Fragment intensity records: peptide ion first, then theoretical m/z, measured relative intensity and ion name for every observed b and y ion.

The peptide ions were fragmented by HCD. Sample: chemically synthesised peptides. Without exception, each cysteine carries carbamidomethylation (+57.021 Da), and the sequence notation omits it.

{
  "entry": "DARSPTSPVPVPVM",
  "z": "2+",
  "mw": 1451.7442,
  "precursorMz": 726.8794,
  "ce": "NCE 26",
  "mz_values": [150.058,249.127,343.172,346.180,406.698,430.204,456.233,504.759,542.301,554.293,602.820,628.305,652.354,715.337,738.422,911.458,1107.579],
  "intensity_values": [2,3,2,100,2,1,3,12,24,7,11,1,5,4,2,47,65],
  "label": ["y1","y2","b3","y3","b8^2+","b4","b9^2+","b10^2+","y5","b11^2+","b12^2+","b6","b13^2+","b7","y7","b9","b11"]
}

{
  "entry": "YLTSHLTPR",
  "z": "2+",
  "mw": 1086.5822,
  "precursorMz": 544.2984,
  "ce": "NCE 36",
  "mz_values": [175.119,272.172,277.155,312.185,355.701,373.219,378.202,406.225,462.767,486.303,602.293,623.362,710.394,715.377,811.442,924.526],
  "intensity_values": [10,23,27,48,23,30,5,24,15,50,3,34,45,2,100,11],
  "label": ["y1","y2","b2","y5^2+","y6^2+","y3","b3","y7^2+","y8^2+","y4","b5","y5","y6","b6","y7","y8"]
}

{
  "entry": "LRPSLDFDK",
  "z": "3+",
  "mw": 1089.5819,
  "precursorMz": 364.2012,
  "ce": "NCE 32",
  "mz_values": [147.113,205.108,227.642,262.140,270.192,284.184,367.245,409.208,454.277,489.256,524.235,567.361,637.319,682.388,724.351],
  "intensity_values": [49,2,2,78,75,2,2,43,100,3,46,8,3,7,4],
  "label": ["y1","y3^2+","b4^2+","y2","b2","b5^2+","b3","y3","b4","y8^2+","y4","b5","y5","b6","y6"]
}

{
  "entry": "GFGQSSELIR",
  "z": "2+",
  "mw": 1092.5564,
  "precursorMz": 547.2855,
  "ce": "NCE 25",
  "mz_values": [175.119,205.097,262.119,288.203,390.177,401.287,416.730,445.241,477.209,518.775,530.330,564.241,617.362,693.284,704.394,806.368,832.452,889.474,919.452],
  "intensity_values": [12,47,12,11,15,10,10,14,6,8,10,1,37,1,100,2,10,70,2],
  "label": ["y1","b2","b3","y2","b4","y3","y7^2+","y8^2+","b5","y9^2+","y4","b6","y5","b7","y6","b8","y7","y8","b9"]
}